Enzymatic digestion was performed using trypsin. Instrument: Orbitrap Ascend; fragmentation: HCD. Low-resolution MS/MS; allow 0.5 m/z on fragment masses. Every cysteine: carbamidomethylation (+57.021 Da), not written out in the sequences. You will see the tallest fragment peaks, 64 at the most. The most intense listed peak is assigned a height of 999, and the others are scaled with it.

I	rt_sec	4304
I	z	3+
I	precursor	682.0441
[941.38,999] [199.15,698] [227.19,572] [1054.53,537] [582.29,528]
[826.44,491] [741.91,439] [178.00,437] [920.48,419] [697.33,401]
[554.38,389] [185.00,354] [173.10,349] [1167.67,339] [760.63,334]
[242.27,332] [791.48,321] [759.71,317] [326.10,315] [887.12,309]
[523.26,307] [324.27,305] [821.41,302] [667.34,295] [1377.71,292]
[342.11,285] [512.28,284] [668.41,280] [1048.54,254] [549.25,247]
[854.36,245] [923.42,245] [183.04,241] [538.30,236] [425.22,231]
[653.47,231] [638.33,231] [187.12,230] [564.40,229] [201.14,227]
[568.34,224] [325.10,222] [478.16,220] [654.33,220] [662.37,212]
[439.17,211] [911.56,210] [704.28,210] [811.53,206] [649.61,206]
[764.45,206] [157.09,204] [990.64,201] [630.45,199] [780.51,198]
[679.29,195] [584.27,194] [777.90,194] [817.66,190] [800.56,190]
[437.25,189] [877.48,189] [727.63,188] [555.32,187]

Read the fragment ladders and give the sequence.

Neutral precursor mass: 2043.110 Da, from m/z 682.0441 at charge 3+.

Beginning at water plus a proton (19.018), read the y ions from the C-terminus:
y? 185.00: +165.98 = a gap, not read here
y? 582.29: +397.29 = a gap, not read here
y? 697.33: +115.04 = D
y? 826.44: +129.11 = E
y? 941.38: +114.94 = D
y? 1054.53: +113.15 = L/I
y? 1167.67: +113.14 = L/I
y? 1377.71: +210.04 = a mass that would fit L/I + P
What remains between the final y ion and the whole peptide (MH+)? 666.41 = a gap, not read here

For the b series, read from the N-terminus and start from a proton (1.007):
b2 227.19: +226.18 = a mass that would fit E + P, or L/I + L/I
b4 425.22: +198.03 = a mass that would fit P + T, or V + V
b5 538.30: +113.08 = L/I
b6 667.34: +129.04 = E
b7 764.45: +97.11 = P
b8 877.48: +113.03 = L/I
b9 990.64: +113.16 = L/I

Partial sequence: <226.18><198.03>LEPLLLDED<397.29><165.98>. Mass does not tell L from I, so L stands for either.

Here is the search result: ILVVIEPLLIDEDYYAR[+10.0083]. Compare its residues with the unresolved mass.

226.18: IL, 226.168 by calculation
198.03: VV, 198.137 by calculation
397.29: YYA, 397.164 by calculation
165.98: R[+10.0083], 166.109 by calculation
Total: 2043.117 Da calculated, 2043.110 Da from the precursor.

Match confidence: 99%
Interpreted peaks: y1 = 185.00, a2 = 199.15, b2 = 227.19, b4 = 425.22, b8++ = 439.17, b5 = 538.30, y4 = 582.29, y9++ = 584.27, b6 = 667.34, y5-H2O = 679.29, y5 = 697.33, b7 = 764.45, y6 = 826.44, b8 = 877.48, y7-H2O = 923.42, y7 = 941.38, b9 = 990.64, y8 = 1054.53, y9 = 1167.67, y11 = 1377.71